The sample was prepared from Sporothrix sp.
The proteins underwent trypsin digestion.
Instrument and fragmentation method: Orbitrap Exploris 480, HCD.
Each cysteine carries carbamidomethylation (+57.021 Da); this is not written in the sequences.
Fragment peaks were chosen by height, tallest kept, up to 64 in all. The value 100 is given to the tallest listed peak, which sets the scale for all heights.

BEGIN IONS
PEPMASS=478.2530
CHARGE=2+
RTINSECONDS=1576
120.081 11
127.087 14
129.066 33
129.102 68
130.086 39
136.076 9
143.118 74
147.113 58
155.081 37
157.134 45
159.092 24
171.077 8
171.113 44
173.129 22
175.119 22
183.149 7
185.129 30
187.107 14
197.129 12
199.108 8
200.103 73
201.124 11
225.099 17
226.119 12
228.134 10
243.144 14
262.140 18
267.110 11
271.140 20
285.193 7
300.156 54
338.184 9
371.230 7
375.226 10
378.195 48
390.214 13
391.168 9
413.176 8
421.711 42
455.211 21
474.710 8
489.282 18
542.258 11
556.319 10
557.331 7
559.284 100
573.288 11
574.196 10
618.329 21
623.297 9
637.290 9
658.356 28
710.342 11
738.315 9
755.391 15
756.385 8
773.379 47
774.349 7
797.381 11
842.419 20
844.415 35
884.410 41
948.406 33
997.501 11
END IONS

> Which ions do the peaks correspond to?
129.102 y1-H2O
147.113 y1
378.195 y6^2
421.711 y7^2
130.086 y1-NH3
159.092 imm. W
173.129 a2
618.329 y5
842.419 y7
489.282 y4
755.391 y6
390.214 y3
201.124 b2
338.184 b3

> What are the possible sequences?
LSHEVGWK (99%)